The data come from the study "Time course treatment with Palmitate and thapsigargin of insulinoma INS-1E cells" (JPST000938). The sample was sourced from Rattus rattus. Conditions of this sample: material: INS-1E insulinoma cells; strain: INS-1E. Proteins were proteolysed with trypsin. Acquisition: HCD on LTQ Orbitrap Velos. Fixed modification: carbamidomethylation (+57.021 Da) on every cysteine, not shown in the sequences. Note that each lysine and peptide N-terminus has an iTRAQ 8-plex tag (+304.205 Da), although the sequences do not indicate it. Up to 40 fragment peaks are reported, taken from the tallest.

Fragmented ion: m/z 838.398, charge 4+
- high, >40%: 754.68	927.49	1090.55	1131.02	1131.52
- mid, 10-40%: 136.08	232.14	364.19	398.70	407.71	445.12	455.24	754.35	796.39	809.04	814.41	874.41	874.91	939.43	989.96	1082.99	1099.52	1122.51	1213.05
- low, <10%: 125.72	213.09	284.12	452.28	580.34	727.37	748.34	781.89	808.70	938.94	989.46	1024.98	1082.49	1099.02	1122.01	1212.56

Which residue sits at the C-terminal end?
Residue: arginine (R).

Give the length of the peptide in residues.
A total of 24 residues.

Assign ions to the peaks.
232.14 is y2 +GR, 874.41 is y13++, 938.94 is y14++ +E, 989.46 is y15++ +T, 1024.98 is y16++ +A, 1082.49 is y17++ +D, 1131.02 is y18++ +P, 754.35 is y18+++, 1212.56 is y19++ +Y, 808.70 is y19+++, 452.28 is b1 +F, 580.34 is b2 +Q, 727.37 is b3 +M[Oxidation], 814.41 is b4 +S, 927.49 is b5 +L, 1090.55 is b6 +Y, 1099.02 is y18-CH4SO++, 1122.01 is y18-H2O++, 1122.51 is y18-NH3++, 796.39 is b4-H2O, 213.09 is internal PD, 284.12 is internal PDA, 364.19 is internal SLY, 136.08 is Y immonium, 754.68 is y18+++ M+1, 809.04 is y19+++ M+1, 874.91 is y13++ M+1, 939.43 is y14++ M+1, 989.96 is y15++ M+1, 1082.99 is y17++ M+1, 1099.52 is y18-CH4SO++ M+1, 1131.52 is y18++ M+1, 1213.05 is y19++ M+1

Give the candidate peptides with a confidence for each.
FQM[Oxidation]SLYPDATEGENYGDM[Oxidation]SKVDGR
Conf.: 0.99
Not ruled out: none in contention

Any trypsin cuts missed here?
Missed cleavage count: 1; located after K20.